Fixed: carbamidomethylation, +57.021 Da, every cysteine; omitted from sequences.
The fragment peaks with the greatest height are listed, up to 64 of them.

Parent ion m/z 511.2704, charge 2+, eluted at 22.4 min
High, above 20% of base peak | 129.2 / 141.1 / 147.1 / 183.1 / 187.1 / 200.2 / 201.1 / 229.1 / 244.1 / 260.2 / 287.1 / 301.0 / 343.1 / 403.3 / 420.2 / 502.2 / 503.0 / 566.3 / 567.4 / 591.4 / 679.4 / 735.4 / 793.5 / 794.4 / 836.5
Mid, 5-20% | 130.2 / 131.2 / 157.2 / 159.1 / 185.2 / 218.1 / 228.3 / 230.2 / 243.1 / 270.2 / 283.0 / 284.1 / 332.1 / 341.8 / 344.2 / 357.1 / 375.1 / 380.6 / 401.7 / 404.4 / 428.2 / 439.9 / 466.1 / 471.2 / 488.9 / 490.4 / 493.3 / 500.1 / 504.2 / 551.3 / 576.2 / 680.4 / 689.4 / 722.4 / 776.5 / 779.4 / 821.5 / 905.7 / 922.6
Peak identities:
y1 147.1
y2 218.1
y4 403.3
y5 566.3
y6 679.4
y7 793.5
b2 229.1
b3 343.1
y2-H2O 200.2
a2 201.1
prec-H2O(2+) 502.2
y4+i 404.4
y5+i 567.4
y6+i 680.4
y7+i 794.4
Proposed peptide: VENIYGQAK
How sure: 99%
Molecular formula: C45H72N12O15
Calculated mass: 1020.5240 Da
Mass error: +2.2 ppm
Explained intensity: 44%
Observed mass: 1020.526 Da
Order not shown by the fragments: V1-E2, G6-Q7

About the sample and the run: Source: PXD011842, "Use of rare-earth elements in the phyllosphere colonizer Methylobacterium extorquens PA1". The biological material was derived from Methylorubrum extorquens PA1. Sample conditions: strain: PA1; material: bacterial cells; setting: in planta (Arabidopsis thaliana phyllosphere). Digestion: trypsin. The instrument was Orbitrap Fusion, and the fragmentation method was HCD. MS2 resolution: low (0.5 m/z tolerance).